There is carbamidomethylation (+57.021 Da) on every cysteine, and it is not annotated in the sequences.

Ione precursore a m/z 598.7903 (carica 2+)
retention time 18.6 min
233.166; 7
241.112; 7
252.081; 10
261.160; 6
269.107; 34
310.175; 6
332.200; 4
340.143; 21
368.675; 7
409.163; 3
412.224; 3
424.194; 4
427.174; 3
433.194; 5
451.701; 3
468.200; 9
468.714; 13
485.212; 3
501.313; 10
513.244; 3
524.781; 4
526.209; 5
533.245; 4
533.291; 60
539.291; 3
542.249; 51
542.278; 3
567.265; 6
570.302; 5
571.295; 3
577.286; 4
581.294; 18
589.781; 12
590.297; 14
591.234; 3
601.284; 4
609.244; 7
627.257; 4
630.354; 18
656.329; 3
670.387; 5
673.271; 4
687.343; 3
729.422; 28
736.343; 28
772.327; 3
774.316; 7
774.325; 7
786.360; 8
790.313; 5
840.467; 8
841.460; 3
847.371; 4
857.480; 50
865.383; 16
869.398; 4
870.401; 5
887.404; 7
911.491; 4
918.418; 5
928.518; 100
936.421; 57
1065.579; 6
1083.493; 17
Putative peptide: IFAEHGMTYK - 99%
Modifications: none
Mass error: -3.0 ppm
Matched intensity: 35%
Cleavages seen: 6 of 9
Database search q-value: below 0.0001
Residues whose order the peaks leave open: H5-M7, Y9-K10
Annotated peaks: {"233.166": "a2", "261.160": "b2", "310.175": "y2", "368.675": "y6++", "424.194": "y7-H2O++", "427.174": "internal-HGMT", "433.194": "y7++", "468.714": "y8++", "485.212": "internal-FAEH", "533.245": "y9-H2O++", "542.249": "y9++", "589.781": "p-H2O++", "736.343": "y6", "786.360": "b7", "847.371": "y7-H2O", "865.383": "y7", "869.398": "b8-H2O", "887.404": "b8", "918.418": "y8-H2O", "936.421": "y8", "1083.493": "y9"}
Further peaks fit a co-eluting peptide: MHAQVENVLR [z=2] - b2 269.107, b3 340.143, b4 468.200, y4 501.313, b5 567.265, y5 630.354, y6 729.422, y7 857.480, y8 928.518, y9 1065.579

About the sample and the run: Material from Flavobacterium sp. F52 was analysed. Sample details: strain: DSM2064 (UW101); material: whole cells; medium: minimal A medium with xyloglucan. Protease: trypsin. MS instrument: Orbitrap Fusion.